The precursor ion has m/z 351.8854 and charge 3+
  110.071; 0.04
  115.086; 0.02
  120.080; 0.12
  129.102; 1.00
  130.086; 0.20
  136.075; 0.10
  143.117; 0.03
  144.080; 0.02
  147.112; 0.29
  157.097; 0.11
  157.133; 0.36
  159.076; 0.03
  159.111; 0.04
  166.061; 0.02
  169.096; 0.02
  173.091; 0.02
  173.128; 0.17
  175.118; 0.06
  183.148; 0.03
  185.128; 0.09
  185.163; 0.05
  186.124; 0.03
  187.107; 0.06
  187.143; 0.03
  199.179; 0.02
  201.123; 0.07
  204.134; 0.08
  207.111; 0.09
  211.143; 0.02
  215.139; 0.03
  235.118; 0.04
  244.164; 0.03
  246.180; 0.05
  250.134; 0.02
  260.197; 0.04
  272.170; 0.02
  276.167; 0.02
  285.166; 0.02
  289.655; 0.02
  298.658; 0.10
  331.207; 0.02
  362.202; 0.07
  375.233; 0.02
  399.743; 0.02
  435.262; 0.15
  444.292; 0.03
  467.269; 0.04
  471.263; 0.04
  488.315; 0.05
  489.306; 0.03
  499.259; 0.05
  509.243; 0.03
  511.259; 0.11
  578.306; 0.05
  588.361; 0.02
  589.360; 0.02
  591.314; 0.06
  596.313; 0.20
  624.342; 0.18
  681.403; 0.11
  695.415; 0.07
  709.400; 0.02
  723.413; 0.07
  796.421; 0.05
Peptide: ALAGRPELVK
Estimated probability: 98%
Competing matches: none in contention
Modified residues: none
Precursor mass error: +0.1 ppm
Matched intensity: 42%
Precursor neutral mass: 1052.634 Da
Residues the ladder does not order: A1-L2, G4-L8
Fragment ions:
| m/z | ion |
|---|---|
| 147.11 | y1 |
| 246.18 | y2 |
| 399.74 | y7++ |
| 435.26 | y8++ |
| 185.13 | b2 |
| 129.10 | y1-H2O |
| 130.09 | y1-NH3 |
| 157.13 | a2 |
| 285.17 | AGR internal |
Looks chimeric with: GVVSLPHGTGK (3+, m/z 351.20): b2 157.10, y2 204.13, y4 362.20, y5 499.26, y6 596.31, y7 709.40

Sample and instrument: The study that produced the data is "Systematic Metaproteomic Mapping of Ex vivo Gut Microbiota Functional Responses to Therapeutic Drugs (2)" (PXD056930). Sample details: organism: human gut metagenome; material: feces (ex vivo cultured gut microbiota). The protease used was trypsin. The instrument was Orbitrap Exploris 480, and the fragmentation method was HCD.